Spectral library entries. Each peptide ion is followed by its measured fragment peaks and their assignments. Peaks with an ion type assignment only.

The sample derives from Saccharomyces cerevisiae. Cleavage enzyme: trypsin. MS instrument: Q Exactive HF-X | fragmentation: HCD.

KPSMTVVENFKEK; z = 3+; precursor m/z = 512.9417
120.0810 | 50 imm F
129.1026 | 95 y1-H2O
130.0861 | 23 y1-NH3
147.1127 | 39 y1
201.1226 | 16 int(TV)
226.1538 | 15 b2
388.7018 | 16 y6-H2O²⁺
404.2518 | 24 y3
507.2660 | 21 precursor-NH3³⁺
519.2549 | 19 int(ENFK)
527.2662 | 30 b5-H2O
545.2735 | 36 b5
644.3386 | 100 b6
665.3718 | 33 y5
704.8622 | 17 y12²⁺
743.4106 | 23 b7
776.4001 | 22 y6-H2O
777.3852 | 28 y6-NH3
794.4044 | 68 y6
893.4671 | 53 y7
ID confidence: high, 99%

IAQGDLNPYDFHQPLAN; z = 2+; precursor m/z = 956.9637
185.1284 | 28 b2
186.0881 | 15 y2-H2O
200.1034 | 22 int(AQ)
204.0992 | 18 y2
266.1248 | 17 int(HQ)
282.1808 | 25 int(PLA)
286.1403 | 19 int(GDL)
301.1151 | 41 int(QGD)
313.1865 | 29 b3
372.1523 | 23 int(AQGD)
413.1925 | 23 int(FHQ)
414.2392 | 70 y4
485.2330 | 30 b5
542.2910 | 17 y5
679.3465 | 30 y6
712.3573 | 31 b7
788.3322 | 90 int(PYDFHQ)
826.4189 | 26 y7
941.4322 | 20 y8
1069.5084 | 41 b10-H2O
1184.5365 | 25 y10-NH3
1201.5569 | 100 y10
1298.5709 | 22 y11-NH3
1315.5867 | 49 y11
ID confidence: high, 99%